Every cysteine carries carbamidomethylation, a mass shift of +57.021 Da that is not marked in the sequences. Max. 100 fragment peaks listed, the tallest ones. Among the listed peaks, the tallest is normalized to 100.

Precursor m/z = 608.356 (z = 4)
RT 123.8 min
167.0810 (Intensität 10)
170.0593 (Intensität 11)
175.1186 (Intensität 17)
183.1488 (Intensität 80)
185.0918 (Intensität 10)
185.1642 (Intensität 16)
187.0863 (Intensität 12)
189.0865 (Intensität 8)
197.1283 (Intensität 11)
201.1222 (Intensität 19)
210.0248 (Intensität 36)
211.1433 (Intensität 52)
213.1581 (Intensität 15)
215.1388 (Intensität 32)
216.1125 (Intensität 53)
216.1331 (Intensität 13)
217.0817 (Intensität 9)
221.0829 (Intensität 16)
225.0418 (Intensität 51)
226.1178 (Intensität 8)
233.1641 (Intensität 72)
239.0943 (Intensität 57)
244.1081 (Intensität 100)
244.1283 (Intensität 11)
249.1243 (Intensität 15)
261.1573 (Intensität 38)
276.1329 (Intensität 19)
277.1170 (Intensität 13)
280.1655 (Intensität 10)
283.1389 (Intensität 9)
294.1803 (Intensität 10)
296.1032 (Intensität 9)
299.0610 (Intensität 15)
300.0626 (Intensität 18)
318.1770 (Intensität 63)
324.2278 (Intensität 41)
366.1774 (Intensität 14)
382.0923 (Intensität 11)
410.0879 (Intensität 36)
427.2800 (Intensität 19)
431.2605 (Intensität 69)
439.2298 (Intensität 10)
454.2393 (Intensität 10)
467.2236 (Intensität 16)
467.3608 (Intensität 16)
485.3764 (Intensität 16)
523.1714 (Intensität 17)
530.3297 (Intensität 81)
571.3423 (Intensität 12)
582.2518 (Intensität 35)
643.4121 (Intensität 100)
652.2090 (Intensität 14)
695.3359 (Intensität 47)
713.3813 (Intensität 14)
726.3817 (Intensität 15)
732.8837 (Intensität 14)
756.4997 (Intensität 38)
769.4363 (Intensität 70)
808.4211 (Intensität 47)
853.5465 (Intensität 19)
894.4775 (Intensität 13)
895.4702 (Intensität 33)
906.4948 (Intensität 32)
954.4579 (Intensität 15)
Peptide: SELHDLLSKPSLSGIPLLVLGNK (very high, 99%)
Formula: C110H188N28O33
Theoretical neutral mass: 2429.3894 Da
Matched intensity: 38%
Bond coverage: 13 of 22
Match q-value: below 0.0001
Annotation:
643.41 → y(6)
530.33 → y(5)
431.26 → y(4)
318.18 → y(3)
808.42 → b(7)
695.34 → b(6)
324.23 → int IPL
261.16 → y(2)
756.50 → y(7)
582.25 → b(5)
427.28 → y(8)++
853.55 → y(8)
467.22 → b(4)
732.88 → b(14)++
366.18 → int LHD
216.13 → y(4)++
244.13 → y(2)-NH3
439.23 → b(8)-H2O++
217.08 → b(2)
189.09 → a(2)

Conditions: Sample origin: Glycine max. Conditions of this sample: material: leaf; setting: growth chamber, vermiculite; time: 28 days after planting. The proteins were cleaved with trypsin. Measurements were performed with Q Exactive HF as the instrument.